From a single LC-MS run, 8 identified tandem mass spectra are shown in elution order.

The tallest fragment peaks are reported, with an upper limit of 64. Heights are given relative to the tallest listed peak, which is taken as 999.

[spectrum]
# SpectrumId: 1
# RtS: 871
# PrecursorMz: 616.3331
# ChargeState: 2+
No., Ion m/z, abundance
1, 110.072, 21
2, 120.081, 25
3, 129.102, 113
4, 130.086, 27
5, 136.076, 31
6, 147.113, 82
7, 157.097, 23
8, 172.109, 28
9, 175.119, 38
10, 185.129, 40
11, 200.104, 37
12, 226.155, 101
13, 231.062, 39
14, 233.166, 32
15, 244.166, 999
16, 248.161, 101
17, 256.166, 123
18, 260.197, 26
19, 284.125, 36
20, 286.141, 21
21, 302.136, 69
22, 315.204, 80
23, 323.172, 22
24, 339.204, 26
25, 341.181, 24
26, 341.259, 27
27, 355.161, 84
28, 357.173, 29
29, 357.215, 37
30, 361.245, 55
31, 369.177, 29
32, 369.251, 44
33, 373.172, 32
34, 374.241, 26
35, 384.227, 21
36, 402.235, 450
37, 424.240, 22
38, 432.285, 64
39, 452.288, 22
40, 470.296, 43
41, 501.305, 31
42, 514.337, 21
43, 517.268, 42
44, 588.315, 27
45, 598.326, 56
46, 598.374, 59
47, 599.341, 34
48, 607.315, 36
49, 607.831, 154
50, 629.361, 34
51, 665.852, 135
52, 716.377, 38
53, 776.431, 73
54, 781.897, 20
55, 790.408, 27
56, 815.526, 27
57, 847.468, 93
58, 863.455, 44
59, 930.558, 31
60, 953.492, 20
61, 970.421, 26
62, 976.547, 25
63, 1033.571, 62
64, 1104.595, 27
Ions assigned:
129.102,y1-H2O
130.086,y1-NH3
147.113,y1
231.062,b2
501.305,y9²⁺
930.558,y8
Assignment: DDADALDKIKK, 0.90
Explained intensity: 8% | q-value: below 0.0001 | From protein: Methylcrotonoyl-CoA carboxylase (Celly_2700, F0RAF4)
Likely interfering peptide: QASVAFDAKAPK, charge 2, m/z 616.84; its peaks: b2 200.104, y2 244.166, y3 315.204, y5 514.337, y6 629.361, y7 776.431, y8 847.468, y10 1033.571

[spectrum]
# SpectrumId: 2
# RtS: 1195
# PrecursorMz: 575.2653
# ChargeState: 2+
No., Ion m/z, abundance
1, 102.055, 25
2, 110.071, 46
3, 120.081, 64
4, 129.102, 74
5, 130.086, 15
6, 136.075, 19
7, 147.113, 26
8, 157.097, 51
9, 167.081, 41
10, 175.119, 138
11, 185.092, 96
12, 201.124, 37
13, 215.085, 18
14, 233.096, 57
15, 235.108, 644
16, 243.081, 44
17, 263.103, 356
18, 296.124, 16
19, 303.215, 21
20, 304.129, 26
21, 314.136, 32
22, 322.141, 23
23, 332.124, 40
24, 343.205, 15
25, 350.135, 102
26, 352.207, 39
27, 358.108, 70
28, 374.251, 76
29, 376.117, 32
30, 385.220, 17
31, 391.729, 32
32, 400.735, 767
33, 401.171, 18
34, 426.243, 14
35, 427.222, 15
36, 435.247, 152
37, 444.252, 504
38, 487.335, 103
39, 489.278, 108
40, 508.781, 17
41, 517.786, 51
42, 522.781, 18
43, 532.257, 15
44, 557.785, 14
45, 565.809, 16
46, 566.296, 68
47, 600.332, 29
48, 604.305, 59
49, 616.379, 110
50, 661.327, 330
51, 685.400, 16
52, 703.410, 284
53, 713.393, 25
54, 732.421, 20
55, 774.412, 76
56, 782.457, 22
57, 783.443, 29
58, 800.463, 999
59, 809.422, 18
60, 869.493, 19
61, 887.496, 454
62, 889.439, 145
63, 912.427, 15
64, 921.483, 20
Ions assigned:
102.055,a1
175.119,y1
233.096,a2
243.081,b2-H2O
358.108,b3-H2O
376.117,b3
489.278,y5
604.305,y6
661.327,y7
774.412,y8
889.439,y9
Assignment: EMDLGDGSAVR, 0.99
Explained intensity: 16% | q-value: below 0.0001 | From protein: Carboxyl-terminal protease (Celly_1596, F0RA76)
Likely interfering peptide: DFSPSEIAKR, charge 2, m/z 575.30; its peaks: b2 263.103, y2 303.215, b3 350.135, y3 374.251, y4 487.335, y5 616.379, y6 703.410, y7 800.463, y8 887.496

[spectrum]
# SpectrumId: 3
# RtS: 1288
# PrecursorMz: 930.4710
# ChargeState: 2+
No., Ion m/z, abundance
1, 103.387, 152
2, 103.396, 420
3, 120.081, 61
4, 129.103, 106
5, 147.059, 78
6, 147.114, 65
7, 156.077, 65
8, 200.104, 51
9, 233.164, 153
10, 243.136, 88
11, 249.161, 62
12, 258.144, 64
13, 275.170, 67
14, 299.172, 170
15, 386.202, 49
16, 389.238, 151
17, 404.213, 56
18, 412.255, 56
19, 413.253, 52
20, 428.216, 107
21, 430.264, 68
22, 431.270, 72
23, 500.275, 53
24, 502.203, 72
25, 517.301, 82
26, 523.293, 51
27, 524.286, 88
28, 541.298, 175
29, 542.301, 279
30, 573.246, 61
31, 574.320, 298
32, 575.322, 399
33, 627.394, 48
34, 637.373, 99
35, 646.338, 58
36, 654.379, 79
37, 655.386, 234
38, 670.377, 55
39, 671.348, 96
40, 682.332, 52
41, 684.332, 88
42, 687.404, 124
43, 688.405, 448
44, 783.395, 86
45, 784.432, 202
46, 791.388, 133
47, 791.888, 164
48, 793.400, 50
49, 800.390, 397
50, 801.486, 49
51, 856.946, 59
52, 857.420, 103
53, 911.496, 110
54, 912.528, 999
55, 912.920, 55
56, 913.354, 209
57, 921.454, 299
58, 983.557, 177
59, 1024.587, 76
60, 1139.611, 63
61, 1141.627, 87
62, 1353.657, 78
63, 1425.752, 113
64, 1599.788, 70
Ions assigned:
120.081,imm F
129.103,y1-H2O
147.114,y1
233.164,a2
258.144,y2-NH3
275.170,y2
386.202,y3-H2O
404.213,y3
500.275,y4-NH3
517.301,y4
646.338,y5
791.388,y13-H2O²⁺
791.888,y13-NH3²⁺
793.400,b13²⁺
800.390,y13²⁺
856.946,y14²⁺
857.420,b14²⁺
911.496,y7
921.454,prec-H2O²⁺
1024.587,y8
1139.611,y9
1425.752,y12
1599.788,y13
Assignment: FIC[+71.0371]GTQDIHKELEQK, 0.90
From protein: 2-amino-3-ketobutyrate coenzyme A ligase (kbl, F0RGP3)

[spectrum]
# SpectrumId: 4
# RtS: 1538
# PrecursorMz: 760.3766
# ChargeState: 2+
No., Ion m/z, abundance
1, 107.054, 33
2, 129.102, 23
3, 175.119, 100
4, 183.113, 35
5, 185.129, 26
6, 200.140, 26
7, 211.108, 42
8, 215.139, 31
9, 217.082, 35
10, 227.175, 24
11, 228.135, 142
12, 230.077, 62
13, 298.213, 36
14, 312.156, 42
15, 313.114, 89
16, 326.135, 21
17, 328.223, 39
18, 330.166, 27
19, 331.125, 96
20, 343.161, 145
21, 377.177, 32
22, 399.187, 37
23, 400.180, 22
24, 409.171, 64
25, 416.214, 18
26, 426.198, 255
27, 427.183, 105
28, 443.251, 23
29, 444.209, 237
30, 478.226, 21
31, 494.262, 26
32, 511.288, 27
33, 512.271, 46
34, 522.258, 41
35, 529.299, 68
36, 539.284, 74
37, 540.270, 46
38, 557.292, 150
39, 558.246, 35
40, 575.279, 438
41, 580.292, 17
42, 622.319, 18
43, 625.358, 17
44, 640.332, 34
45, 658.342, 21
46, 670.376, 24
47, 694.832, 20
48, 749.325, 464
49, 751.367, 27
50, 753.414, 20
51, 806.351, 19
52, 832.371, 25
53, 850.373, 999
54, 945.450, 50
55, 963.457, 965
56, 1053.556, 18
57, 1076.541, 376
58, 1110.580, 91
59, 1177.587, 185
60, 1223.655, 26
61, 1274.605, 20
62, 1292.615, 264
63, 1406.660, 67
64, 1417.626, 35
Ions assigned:
175.119,y1
200.140,a2
211.108,b2-NH3
215.139,int TL
217.082,int DT
227.175,int LL
228.135,b2
230.077,int ND
312.156,int DTL-H2O
313.114,int NDT-H2O
326.135,b3-NH3
328.223,int TLL
330.166,int DTL
331.125,int NDT
343.161,b3
377.177,y3
416.214,a4
426.198,b4-H2O
427.183,b4-NH3
443.251,int DTLL
444.209,b4
478.226,y4
529.299,a5
539.284,b5-H2O
540.270,b5-NH3
557.292,b5
575.279,y5
580.292,y10-H2O²⁺
670.376,b6
694.832,y12-H2O²⁺
749.325,y6
751.367,prec-H2O²⁺
753.414,b7-H2O
850.373,y7
945.450,y8-H2O
963.457,y8
1076.541,y9
1177.587,y10
1274.605,y11-H2O
1292.615,y11
1406.660,y12
Assignment: INDTLLTC[+71.0371]PTSDR, 0.90
From protein: Branched-chain-amino-acid aminotransferase (Celly_0337, F0RHR3)
Likely interfering peptide: IALIGGTGYTGEIKK, charge 2, m/z 760.94; its peaks: b2 185.129, b3 298.213, y10 1053.556, y11 1110.580, y12 1223.655

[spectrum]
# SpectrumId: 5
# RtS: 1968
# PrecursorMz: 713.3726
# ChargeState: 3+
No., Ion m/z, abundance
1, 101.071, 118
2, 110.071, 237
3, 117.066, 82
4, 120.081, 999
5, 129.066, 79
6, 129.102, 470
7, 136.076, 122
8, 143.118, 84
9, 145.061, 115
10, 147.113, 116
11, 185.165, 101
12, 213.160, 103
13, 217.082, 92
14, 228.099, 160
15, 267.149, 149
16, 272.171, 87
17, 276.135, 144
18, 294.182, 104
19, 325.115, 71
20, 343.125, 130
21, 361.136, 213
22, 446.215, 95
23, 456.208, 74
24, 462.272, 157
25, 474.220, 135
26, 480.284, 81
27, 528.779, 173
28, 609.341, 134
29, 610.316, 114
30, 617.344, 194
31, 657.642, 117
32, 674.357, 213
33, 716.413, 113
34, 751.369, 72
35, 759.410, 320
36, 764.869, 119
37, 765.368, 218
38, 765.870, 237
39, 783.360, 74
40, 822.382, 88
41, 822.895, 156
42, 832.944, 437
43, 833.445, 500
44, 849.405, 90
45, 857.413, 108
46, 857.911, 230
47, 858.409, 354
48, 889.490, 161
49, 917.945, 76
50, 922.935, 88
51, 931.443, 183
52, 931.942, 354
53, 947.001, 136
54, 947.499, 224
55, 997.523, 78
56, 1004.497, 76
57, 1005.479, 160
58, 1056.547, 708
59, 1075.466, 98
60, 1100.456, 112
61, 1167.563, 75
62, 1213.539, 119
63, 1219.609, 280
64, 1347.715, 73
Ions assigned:
110.071,imm H
117.066,a2
120.081,imm F
129.102,y1-H2O
136.076,imm Y
145.061,b2
147.113,y1
217.082,int TD
228.099,b3-H2O
294.182,y2
343.125,b4-H2O
361.136,b4
456.208,b5-H2O
462.272,y4-H2O
474.220,b5
480.284,y4
528.779,y9²⁺
610.316,y10²⁺
617.344,y5
674.357,y11²⁺
716.413,y6
759.410,y13²⁺
832.944,y14²⁺
833.445,y14²⁺ 13C
889.490,y15²⁺
947.001,y16²⁺
947.499,y16²⁺ 13C
997.523,y17²⁺
1056.547,y9
1219.609,y10
1347.715,y11
Assignment: GSTDLFGIKYPNEVHSVFK, 0.99
Explained intensity: 62% | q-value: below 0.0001 | From protein: diphosphomevalonate decarboxylase (Celly_0839, F0RCY4)

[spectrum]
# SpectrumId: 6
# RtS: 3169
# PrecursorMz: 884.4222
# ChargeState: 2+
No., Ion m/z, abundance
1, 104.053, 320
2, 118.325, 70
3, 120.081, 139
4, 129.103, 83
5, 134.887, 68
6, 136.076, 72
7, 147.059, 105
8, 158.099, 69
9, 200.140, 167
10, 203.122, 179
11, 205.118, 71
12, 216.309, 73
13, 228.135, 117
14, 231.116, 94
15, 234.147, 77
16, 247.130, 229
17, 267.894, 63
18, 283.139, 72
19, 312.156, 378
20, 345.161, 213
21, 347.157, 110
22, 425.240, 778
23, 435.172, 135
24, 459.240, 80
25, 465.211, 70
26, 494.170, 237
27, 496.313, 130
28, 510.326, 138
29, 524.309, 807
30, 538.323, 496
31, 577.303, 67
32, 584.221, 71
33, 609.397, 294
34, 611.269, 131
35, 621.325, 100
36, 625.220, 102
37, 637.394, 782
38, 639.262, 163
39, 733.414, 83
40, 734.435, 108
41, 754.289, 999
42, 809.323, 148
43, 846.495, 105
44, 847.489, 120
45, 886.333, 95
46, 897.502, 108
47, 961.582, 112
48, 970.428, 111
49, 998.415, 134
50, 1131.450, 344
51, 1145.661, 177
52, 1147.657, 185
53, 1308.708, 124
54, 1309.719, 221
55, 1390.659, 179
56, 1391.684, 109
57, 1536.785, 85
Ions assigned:
104.053,imm M
120.081,imm F
136.076,imm Y
247.130,y2
312.156,int PDV
425.240,b4
435.172,int PYC[+71.0371]
494.170,int C[+71.0371]GFD
510.326,a5
524.309,int PDVLV
538.323,b5
609.397,a6
637.394,b6
639.262,int PYC[+71.0371]GF
734.435,b7
754.289,int PYC[+71.0371]GFD
897.502,b8
1131.450,y9
1390.659,b12
Assignment: IPDVLVPYC[+71.0371]GFDMID, 0.90
From protein: Serine--tRNA ligase (Celly_1767, F0RBG9)

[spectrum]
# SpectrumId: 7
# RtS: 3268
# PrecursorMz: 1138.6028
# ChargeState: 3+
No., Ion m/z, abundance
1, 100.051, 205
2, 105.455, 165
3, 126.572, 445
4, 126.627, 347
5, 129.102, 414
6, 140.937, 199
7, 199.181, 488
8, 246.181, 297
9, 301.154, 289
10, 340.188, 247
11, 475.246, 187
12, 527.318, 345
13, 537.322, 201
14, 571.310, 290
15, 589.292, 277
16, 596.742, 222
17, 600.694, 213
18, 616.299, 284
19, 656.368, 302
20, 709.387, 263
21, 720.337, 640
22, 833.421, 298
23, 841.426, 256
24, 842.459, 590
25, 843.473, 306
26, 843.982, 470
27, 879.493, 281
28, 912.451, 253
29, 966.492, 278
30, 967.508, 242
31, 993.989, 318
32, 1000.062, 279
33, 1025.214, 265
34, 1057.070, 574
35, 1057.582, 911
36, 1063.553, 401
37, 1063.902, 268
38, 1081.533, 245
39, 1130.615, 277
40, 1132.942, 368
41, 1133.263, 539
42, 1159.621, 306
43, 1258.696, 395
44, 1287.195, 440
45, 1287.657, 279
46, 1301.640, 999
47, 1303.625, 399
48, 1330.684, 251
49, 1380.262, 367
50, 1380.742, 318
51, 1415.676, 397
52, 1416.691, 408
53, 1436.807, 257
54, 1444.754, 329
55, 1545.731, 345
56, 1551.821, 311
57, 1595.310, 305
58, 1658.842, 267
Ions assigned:
129.102,y1-H2O
199.181,a2
246.181,y2
475.246,y4
527.318,b5
571.310,b11-H2O²⁺
589.292,y5
656.368,b6
720.337,y6
833.421,y7
842.459,b8
843.473,b16²⁺
843.982,b16²⁺ 13C
1000.062,b19²⁺
1057.070,b20²⁺
1132.942,prec-NH3³⁺
1159.621,b11
1258.696,b12
1301.640,y11
1415.676,y12
1416.691,y12 13C
Assignment: IIDGKESVGFLVAVKEALENPEELLMNNDVK, 0.90
Explained intensity: 43% | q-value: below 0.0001 | From protein: Dihydrolipoyllysine-residue succinyltransferase component of 2-oxoglutarate dehydrogenase complex (Celly_1821, F0RC10)

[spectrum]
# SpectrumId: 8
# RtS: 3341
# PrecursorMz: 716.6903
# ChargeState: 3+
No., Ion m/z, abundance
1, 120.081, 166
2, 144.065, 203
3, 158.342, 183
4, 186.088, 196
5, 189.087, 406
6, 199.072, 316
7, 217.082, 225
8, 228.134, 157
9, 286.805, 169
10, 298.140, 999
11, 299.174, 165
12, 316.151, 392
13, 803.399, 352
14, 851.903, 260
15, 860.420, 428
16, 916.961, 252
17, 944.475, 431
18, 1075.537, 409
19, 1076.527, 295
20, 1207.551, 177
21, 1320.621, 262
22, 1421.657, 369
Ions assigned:
120.081,imm F
186.088,int NA
189.087,a2
199.072,b2-H2O
217.082,b2
228.134,int IN
298.140,b3-H2O
299.174,int INA
316.151,b3
803.399,y14²⁺
851.903,y15-NH3²⁺
860.420,y15²⁺
916.961,y16²⁺
944.475,y8
1075.537,y9
1320.621,y11
1421.657,y12
Assignment: DTVINALTNMMSYFSANKK, 0.90
Explained intensity: 85% | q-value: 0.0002 | From protein: Linalool 8-monooxygenase (Celly_2485, F0RI21)

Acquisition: Species listed for the study: Cellulophaga lytica and Pseudosulfitobacter pseudonitzschiae. Experimental condition: material: cells from agar colonies; medium: RMAR agar (1.2% agar). Digest: trypsin. The instrument was Orbitrap Exploris 480, and the fragmentation method was HCD.